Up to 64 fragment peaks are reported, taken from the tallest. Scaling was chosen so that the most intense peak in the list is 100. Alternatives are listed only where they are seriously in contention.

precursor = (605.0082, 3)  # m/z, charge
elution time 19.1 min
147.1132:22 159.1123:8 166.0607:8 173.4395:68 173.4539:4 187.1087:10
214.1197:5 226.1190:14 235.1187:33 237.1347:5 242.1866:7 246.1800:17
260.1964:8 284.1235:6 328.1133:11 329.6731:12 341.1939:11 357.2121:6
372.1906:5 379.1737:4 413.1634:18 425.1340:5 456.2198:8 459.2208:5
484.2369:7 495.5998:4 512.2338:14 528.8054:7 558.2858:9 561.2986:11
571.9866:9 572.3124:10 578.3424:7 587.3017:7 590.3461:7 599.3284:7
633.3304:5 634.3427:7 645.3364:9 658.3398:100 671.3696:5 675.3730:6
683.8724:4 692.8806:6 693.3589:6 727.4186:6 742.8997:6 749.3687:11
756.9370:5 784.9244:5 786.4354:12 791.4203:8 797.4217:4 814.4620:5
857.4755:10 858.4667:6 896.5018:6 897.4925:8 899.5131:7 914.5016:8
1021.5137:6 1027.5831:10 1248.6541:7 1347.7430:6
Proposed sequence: VSNKEIKDLKPGEEVK (confident, 99%)
Elemental formula: C79H137N21O27
Theoretical neutral mass: 1811.9993 Da
Matched intensity: 47%
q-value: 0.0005
Source protein: Endonuclease MutS2 (mutS2, Q189Q3)
Organism: Clostridioides difficile
Neutral mass: 1812.003 Da
Residues whose order the peaks leave open: K7-D8, G12-E14
Fragment ions:
m/z 147.1132: y1
m/z 246.1800: y2
m/z 561.2986: y5
m/z 658.3398: y6
m/z 329.6731: y6(2+)
m/z 786.4354: y7
m/z 899.5131: y8
m/z 692.8806: y12(2+)
m/z 756.9370: y13(2+)
m/z 857.4755: y15(2+)
m/z 571.9866: y15(3+)
m/z 187.1087: b2
m/z 558.2858: b5
m/z 671.3696: b6
m/z 914.5016: b8
m/z 1027.5831: b9
m/z 578.3424: b10(2+)
m/z 357.2121: y3-H2O
m/z 683.8724: y12-H2O(2+)
m/z 284.1235: b3-NH3
m/z 159.1123: a2
m/z 599.3284: parent-NH3(3+)
m/z 242.1866: int(IK)
m/z 372.1906: int(NKE)
m/z 459.2208: int(SNKE)
m/z 512.2338: int(PGEEV)

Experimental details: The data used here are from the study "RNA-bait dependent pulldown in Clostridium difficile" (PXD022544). The sample was taken from Clostridioides difficile 630. Digestion was done with trypsin. Spectra from Orbitrap Fusion, fragmentation method HCD.